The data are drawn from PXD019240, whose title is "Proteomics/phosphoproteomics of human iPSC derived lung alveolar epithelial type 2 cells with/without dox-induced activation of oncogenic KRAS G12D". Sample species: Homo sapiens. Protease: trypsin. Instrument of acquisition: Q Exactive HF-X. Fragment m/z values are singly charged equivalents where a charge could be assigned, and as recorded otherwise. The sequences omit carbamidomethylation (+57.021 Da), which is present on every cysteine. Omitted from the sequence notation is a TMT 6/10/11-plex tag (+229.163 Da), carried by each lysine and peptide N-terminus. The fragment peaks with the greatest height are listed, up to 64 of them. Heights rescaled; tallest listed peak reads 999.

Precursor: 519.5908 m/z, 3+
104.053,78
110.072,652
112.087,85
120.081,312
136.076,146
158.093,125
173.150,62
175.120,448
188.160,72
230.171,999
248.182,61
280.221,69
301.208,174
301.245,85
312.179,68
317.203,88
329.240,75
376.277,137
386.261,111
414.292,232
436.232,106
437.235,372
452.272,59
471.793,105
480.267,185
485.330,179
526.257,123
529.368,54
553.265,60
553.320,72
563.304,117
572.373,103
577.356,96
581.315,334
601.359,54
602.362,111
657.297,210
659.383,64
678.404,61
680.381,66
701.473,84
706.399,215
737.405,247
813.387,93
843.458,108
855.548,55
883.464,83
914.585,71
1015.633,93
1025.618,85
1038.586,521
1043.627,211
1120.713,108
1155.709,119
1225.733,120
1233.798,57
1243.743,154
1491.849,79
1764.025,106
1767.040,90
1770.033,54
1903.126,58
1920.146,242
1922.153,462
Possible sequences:
  SYTVGVMM(ox)MHR	40%
  SYTVGVM(ox)MMHR	35%
  SYTVGVMMM(ox)HR	25%
From protein: Serpin H1 (SERPINH1, P50454)
Protein positions: 229-239
Neutral mass: 1555.751 Da
Peak labels under the best match:
Imm-M 104.053
Imm-H 110.072
Imm-R-NH3 112.087
Imm-Y 136.076
y1-NH3 158.093
y1 175.120
intact tag 230.171
y2 312.179
b1 317.203
a2 452.272
b2 480.267
y4-CH4SO 526.257
a3 553.320
b3-H2O 563.304
b3 581.315
y5-CH4SO 657.297
b4 680.381
b5 737.405
y7-CH4SO 813.387